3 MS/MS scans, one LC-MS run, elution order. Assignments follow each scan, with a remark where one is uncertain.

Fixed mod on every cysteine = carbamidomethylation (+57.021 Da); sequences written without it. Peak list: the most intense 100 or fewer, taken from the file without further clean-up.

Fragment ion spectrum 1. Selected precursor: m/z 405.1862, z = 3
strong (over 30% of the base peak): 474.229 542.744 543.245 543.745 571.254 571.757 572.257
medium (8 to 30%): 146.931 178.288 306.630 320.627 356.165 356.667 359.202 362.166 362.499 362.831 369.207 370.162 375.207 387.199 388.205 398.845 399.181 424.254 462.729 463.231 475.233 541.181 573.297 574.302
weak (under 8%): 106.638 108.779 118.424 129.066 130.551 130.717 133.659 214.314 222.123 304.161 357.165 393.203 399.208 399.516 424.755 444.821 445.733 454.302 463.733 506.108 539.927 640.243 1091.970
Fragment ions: b2 129.066 | b6++ 320.627 | y3 359.202 | y9+++ 362.166 | y9+++ iso1 362.499 | y9+++ iso2 362.831 | b7++ 370.162 | p-H2O+++ 398.845 | p-H2O+++ iso1 399.181 | p-H2O+++ iso2 399.516 | y8++ 462.729 | y8++ iso1 463.231 | y8++ iso2 463.733 | y4 474.229 | y4 iso1 475.233 | b5 541.181 | y9++ 542.744 | y9++ iso1 543.245 | y9++ iso2 543.745 | y10++ 571.254 | y10++ iso1 571.757 | y10++ iso2 572.257 | y5 573.297 | y5 iso1 574.302 | b6 640.243
Peptide: AGCDHVVDSPR isolated at M+1
Assignment confidence: 99%
Modified residues: only the fixed ones | Elemental formula: C48H77N17O18S | Intensity explained: 70% | Species: Homo sapiens

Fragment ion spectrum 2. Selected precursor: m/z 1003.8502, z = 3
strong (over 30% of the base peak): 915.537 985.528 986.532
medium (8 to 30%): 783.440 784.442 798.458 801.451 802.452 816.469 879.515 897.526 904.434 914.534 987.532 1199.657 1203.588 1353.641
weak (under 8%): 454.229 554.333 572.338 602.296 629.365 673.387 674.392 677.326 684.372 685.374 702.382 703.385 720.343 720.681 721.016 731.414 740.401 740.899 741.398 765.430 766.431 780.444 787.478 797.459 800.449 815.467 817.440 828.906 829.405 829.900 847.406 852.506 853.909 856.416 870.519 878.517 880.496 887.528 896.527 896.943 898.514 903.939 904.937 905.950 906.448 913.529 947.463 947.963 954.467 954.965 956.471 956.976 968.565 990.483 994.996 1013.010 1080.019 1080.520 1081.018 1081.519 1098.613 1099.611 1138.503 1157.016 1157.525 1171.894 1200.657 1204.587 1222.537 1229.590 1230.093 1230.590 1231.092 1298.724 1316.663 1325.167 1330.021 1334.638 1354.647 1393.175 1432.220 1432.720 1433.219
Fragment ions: b6-H2O 554.333 | b6 572.338 | b7 673.387 | b7 iso1 674.392 | y8 817.440 | b16-H2O++ 847.406 | b16++ 856.416 | b17-H2O++ 896.943 | b17++ 905.950 | b17++ iso1 906.448 | b18-H2O++ 947.463 | b18-H2O++ iso1 947.963 | b18++ 956.471 | b18++ iso1 956.976 | y10 985.528 | y10 iso1 986.532 | y10 iso2 987.532 | b19++ 1013.010 | y11 1098.613 | y11 iso1 1099.611 | y12 1199.657 | y12 iso1 1200.657 | y13 1298.724 | b26-NH3++ 1316.663 | b26++ 1325.167 | b28++ 1432.220 | b28++ iso1 1432.720 | b28++ iso2 1433.219
Peptide: KVSGSLTPTN(+0.98)YGYNDIVTIPAGATNIDVK
Assignment confidence: 50%
Other contenders: KVSGSLTPTNYGYN(+0.98)DIVTIPAGATNIDVK (prob. 35%)
Species: Homo sapiens

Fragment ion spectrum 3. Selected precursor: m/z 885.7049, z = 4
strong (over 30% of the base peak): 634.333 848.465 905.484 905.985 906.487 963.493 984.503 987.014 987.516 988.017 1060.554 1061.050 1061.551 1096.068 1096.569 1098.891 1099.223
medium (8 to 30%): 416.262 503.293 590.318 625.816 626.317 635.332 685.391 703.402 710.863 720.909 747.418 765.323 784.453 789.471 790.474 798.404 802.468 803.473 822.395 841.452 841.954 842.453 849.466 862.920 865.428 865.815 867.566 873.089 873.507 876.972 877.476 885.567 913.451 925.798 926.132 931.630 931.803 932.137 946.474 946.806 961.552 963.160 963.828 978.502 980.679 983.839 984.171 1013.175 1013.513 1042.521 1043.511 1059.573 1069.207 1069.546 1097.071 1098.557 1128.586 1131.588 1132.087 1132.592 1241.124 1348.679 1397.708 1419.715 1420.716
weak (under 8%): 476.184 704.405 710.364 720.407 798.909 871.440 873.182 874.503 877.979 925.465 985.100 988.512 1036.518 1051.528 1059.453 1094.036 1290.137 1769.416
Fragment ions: y4 416.262 | y5 503.293 | b5 590.318 | y6 634.333 | y6 iso1 635.332 | b6-H2O 685.391 | b6 703.402 | b6 iso1 704.405 | y7 747.418 | b7-H2O 784.453 | y22+++ 798.404 | b7 802.468 | b7 iso1 803.473 | y15++ 841.452 | y15++ iso1 841.954 | y15++ iso2 842.453 | y8 848.465 | y8 iso1 849.466 | b8 873.507 | b8 iso1 874.503 | y16++ 876.972 | y16++ iso1 877.476 | y16++ iso2 877.979 | y17++ 905.484 | y17++ iso1 905.985 | y17++ iso2 906.487 | y9 961.552 | y18-NH3++ 978.502 | y28+++ 983.839 | y28+++ iso1 984.171 | y28+++ iso2 984.503 | y18++ 987.014 | y18++ iso1 987.516 | y18++ iso2 988.017 | y18++ iso3 988.512 | b10 1059.573 | y19++ 1060.554 | y19++ iso1 1061.050 | y19++ iso2 1061.551 | y20++ 1096.068 | y20++ iso1 1096.569 | y20++ iso2 1097.071 | b11-H2O 1128.586 | y21++ 1131.588 | y21++ iso1 1132.087 | y21++ iso2 1132.592 | b13 1348.679 | b14 1419.715 | b14 iso1 1420.716
Peptide: FVETLLVADASMAAFYGADLQNHILTLMSVAAR isolated at M+1
Assignment confidence: 99%
Modified residues: none | Elemental formula: C159H252N40O47S2 | Intensity explained: 64% | Species: Homo sapiens

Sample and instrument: This one is from Homo sapiens. Sample details: material: recombinant osteopontin in vitro digest; treatment: ADAMTS8 digestion. Proteolytic enzyme: trypsin. Instrument used: Orbitrap Fusion Lumos. Fragmentation used: CID.